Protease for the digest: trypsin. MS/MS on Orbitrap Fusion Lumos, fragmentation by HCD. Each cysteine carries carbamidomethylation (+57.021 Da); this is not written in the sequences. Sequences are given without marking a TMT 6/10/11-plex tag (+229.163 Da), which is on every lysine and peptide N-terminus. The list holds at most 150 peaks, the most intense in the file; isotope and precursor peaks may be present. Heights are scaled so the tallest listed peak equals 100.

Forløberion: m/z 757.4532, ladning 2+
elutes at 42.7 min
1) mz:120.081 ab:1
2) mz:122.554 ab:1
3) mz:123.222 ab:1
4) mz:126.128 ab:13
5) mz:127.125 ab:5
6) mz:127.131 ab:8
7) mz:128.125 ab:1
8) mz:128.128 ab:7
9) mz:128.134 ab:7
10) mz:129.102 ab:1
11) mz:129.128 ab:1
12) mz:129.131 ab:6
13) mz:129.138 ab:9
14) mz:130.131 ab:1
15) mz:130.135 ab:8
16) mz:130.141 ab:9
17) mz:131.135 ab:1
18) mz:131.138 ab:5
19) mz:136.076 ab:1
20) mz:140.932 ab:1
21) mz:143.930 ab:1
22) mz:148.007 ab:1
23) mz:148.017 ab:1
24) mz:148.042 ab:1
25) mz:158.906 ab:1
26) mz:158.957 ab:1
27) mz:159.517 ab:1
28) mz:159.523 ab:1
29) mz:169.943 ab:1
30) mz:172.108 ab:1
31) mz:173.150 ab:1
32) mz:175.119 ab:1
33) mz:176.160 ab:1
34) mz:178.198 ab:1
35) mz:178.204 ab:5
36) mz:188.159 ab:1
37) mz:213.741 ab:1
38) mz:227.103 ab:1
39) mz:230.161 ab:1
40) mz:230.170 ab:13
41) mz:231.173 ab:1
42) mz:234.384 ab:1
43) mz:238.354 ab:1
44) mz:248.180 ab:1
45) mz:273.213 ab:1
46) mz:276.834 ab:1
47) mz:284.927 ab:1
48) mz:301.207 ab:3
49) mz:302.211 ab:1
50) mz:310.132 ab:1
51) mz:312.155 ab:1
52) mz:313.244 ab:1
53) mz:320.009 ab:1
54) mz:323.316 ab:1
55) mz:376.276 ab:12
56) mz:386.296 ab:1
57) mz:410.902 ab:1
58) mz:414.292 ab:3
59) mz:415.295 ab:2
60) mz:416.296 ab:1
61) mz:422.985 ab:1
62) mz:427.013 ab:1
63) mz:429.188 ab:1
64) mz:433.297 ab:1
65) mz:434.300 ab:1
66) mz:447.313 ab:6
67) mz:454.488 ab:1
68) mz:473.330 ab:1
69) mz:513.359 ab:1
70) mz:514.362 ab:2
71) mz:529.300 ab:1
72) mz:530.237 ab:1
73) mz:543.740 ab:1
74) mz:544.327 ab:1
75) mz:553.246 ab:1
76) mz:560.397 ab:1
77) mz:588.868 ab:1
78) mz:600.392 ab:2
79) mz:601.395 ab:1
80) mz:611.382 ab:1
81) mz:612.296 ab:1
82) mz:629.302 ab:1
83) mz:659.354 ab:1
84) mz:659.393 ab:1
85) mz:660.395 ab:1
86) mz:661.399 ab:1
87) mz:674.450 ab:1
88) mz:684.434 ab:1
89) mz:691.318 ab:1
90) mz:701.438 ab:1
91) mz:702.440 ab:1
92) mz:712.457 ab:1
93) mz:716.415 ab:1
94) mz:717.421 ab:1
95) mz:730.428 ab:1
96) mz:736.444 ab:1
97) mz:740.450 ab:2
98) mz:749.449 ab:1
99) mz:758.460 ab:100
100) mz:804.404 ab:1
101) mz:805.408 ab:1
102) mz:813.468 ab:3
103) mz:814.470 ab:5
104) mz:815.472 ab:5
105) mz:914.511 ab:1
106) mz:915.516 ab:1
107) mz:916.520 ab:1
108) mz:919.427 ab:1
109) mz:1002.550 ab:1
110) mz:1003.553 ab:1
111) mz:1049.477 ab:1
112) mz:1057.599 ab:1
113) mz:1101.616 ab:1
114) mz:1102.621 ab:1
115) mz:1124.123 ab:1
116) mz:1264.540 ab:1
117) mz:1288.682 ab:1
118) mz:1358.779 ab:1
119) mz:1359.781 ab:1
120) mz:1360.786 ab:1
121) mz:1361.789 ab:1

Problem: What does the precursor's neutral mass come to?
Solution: Neutral mass = 2 × (m/z − 1.00728) = 1512.892 Da.

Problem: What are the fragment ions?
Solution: 376.276 [y1], 433.297 [y2], 659.393 [y4], 716.415 [y5], 813.468 [y6], 914.511 [y7], 301.207 [b1], 414.292 [b2], 513.359 [b3], 600.392 [b4], 701.438 [b5], 544.327 [y3-H2O], 273.213 [a1], 386.296 [a2], 230.170 [whole tag], 126.128 [reporter], 127.125 [reporter], 127.131 [reporter], 128.125 [reporter], 128.128 [reporter], 128.134 [reporter], 129.128 [reporter], 129.131 [reporter], 129.138 [reporter], 130.131 [reporter], 130.135 [reporter], 130.141 [reporter], 131.135 [reporter], 131.138 [reporter], 231.173 [whole tag 13C], 302.211 [b1 13C], 601.395 [b4 13C], 702.440 [b5 13C]

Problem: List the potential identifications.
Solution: AIVSTPGPEGK
Confidence in the match: 99%

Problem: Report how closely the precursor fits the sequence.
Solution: The mass error is +0.1 ppm, as the calculated m/z is 757.4531.